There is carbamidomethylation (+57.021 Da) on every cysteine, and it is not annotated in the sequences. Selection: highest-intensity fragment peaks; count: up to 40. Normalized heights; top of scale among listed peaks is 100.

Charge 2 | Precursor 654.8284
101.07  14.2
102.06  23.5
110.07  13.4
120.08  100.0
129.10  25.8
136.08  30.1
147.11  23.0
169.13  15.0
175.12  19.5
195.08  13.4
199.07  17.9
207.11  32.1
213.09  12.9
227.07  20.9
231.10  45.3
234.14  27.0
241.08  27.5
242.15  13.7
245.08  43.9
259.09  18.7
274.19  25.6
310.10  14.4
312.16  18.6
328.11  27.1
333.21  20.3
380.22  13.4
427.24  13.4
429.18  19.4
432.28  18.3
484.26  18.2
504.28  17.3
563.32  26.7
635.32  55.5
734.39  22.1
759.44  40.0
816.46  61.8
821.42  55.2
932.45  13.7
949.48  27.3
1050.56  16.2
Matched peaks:
mz,ion
147.11,y_1
234.14,y_2
333.21,y_3
432.28,y_4
563.32,y_5
759.44,y_7
380.22,y_7^2
816.46,y_8
1050.56,y_10
259.09,b_2
129.10,y_1-H2O
241.08,b_2-H2O
328.11,b_3-H2O
102.06,a_1
231.10,a_2
427.24,PVMV internal
120.08,imm. F
Sequence: EESFGPVMVVSK
Match confidence: 99%
Other candidates: none
Calculated mass: 1307.6431 Da | Mass error: -0.7 ppm | Protein's organism: Dicentrarchus labrax | Residues whose order the peaks leave open: S3-F4, P6-V7

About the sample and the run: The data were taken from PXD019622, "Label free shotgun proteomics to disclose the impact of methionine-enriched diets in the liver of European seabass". This sample is of Dicentrarchus labrax origin. Conditions of this sample: material: liver; time: 85 days of feeding. The protein sample was treated with trypsin for digestion. The peptides were measured on Q Exactive.